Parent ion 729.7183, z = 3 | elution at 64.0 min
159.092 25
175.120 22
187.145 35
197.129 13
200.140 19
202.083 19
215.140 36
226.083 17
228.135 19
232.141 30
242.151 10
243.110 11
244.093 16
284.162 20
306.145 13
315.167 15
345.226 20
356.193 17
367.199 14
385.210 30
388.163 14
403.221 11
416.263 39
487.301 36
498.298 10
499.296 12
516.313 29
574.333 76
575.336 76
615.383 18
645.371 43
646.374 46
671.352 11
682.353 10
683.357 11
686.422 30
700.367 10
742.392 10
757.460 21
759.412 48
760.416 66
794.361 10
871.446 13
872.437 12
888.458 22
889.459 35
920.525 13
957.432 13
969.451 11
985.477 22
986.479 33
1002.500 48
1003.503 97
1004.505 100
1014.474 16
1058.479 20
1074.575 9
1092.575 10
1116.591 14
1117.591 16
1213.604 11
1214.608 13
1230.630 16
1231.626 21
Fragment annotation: y1 = 175.120, a2 = 187.145, b2-H2O = 197.129, b2 = 215.140, y2 = 232.141, internal ALG = 242.151, b3-H2O = 284.162, internal ISN = 315.167, y3 = 345.226, internal NLQ = 356.193, b4-H2O = 385.210, b4 = 403.221, y4 = 416.263, y5 = 487.301, b5-H2O = 498.298, y6 = 574.333, y7 = 645.371, y8-NH3 = 742.392, y8 = 759.412, y9 = 888.458, y10-NH3 = 985.477, y10 = 1002.500
Top hit: LTSTISNLQNINENASAALGR
Estimated confidence: firm, 99%
PTMs: none; Chemical formula: C90H155N29O34; Mass error: +1.8 ppm; Protein: Flagellin (fliC, Q884Y7); Residues: 220-240; Neutral mass: 2186.133 Da; Order taken from the database: L1-T2, S3-T4, I5-I11

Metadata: Sample details: organism: Arabidopsis thaliana; strain: Columbia; material: submerged culture medium; genotype: wild type; medium: B5 liquid medium with 1% sucrose; extract: Lys-C/trypsin digest. Digest: trypsin. Note that the data were acquired on Q Exactive with HCD fragmentation.